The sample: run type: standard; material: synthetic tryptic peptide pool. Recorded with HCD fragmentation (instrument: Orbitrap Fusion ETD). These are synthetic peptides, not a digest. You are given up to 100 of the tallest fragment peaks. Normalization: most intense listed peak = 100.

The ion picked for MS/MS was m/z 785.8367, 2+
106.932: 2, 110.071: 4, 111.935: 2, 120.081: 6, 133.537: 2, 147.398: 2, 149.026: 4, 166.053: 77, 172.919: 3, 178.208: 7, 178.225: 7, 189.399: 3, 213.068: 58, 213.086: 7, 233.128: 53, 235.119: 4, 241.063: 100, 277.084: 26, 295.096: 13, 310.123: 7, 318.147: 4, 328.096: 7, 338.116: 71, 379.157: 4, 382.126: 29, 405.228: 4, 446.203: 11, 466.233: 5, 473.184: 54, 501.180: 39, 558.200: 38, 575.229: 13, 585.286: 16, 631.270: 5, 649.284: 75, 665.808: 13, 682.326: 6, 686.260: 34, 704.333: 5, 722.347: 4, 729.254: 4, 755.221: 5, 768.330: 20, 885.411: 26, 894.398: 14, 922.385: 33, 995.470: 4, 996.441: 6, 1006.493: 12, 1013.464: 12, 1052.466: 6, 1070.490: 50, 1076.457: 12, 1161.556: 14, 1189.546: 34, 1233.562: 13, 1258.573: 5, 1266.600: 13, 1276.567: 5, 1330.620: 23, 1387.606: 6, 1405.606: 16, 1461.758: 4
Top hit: C(+39.99)PPYGQVHPGISEM(+15.99)
Estimated probability: 75%
Precursor neutral mass: 1569.659 Da
Peak annotations:
166.053,y1 +M(+15.99)
295.096,y2 +E
382.126,y3 +S
649.284,y6 +PGI
885.411,y8 +VH
1013.464,y9 +Q
1070.490,y10 +G
1233.562,y11 +Y
1330.620,y12 +P
665.808,y12^2
241.063,b2 +C(+39.99)P
338.116,b3 +P
501.180,b4 +Y
558.200,b5 +G
686.260,b6 +Q
922.385,b8 +VH
1076.457,b10 +PG
1189.546,b11 +I
1276.567,b12 +S
1405.606,b13 +E
277.084,y2-H2O
585.286,y6-CH4SO
631.270,y6-H2O
722.347,y7-CH4SO
768.330,y7-H2O
995.470,y9-H2O
996.441,y9-NH3
1006.493,y10-CH4SO
1052.466,y10-H2O
1266.600,y12-CH4SO
1258.573,b12-H2O
1387.606,b13-H2O
213.068,a2
310.123,a3
473.184,a4
235.119,internal HP
318.147,internal PYG
446.203,internal PYGQ
682.326,internal PYGQVH
110.071,imm. H